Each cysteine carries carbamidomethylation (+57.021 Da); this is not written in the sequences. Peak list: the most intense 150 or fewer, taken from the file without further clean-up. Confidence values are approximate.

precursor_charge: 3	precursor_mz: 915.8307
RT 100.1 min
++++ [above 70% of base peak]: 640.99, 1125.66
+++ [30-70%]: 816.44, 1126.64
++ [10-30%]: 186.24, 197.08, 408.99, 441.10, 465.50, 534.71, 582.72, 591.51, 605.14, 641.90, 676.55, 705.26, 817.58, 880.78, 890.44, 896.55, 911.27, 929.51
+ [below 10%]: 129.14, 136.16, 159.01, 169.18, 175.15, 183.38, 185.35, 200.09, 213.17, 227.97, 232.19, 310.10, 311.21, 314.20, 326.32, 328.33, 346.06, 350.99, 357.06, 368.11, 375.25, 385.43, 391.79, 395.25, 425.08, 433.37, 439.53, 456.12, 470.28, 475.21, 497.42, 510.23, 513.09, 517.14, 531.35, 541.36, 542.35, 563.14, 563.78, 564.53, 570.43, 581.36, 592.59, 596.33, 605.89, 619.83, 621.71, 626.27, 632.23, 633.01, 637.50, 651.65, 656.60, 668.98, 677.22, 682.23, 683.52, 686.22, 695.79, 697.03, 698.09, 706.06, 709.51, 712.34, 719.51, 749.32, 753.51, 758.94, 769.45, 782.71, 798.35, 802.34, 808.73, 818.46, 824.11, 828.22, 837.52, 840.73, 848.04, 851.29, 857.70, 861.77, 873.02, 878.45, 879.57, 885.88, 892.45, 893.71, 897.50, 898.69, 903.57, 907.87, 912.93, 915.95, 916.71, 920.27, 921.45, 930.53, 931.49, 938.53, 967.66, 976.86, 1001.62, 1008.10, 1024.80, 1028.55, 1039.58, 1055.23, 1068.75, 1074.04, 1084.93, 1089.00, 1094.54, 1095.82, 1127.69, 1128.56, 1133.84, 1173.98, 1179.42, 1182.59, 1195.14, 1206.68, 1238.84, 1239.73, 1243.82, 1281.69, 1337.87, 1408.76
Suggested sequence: VIIDQNGGVAGANAAGVLPVLPLMENGR
Probability: 0.99
Mods: none
Intensity explained: 39%
Assigned peaks:
640.99 → b14++
1125.66 → y10
816.44 → y7
1126.64 → y10 isotope
705.26 → b16++
817.58 → y7 isotope
465.50 → y8++
929.51 → y8
890.44 → y18++
676.55 → b15++
408.99 → y7++
896.55 → b9
213.17 → b2
563.78 → y10++
930.53 → y8 isotope
1408.76 → b16
326.32 → b3
1028.55 → y9
232.19 → y2
175.15 → y1
1337.87 → y12
878.45 → b9-H2O
897.50 → b9 isotope
475.21 → y4

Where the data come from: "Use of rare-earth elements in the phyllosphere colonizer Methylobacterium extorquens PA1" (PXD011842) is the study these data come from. The sample originates from Methylorubrum extorquens PA1. Experimental condition: strain: PA1; material: bacterial cells. Protein cleavage by trypsin. Tandem mass spectra were obtained on Orbitrap Fusion by means of HCD fragmentation. Expect fragment mass errors of up to 0.5 m/z.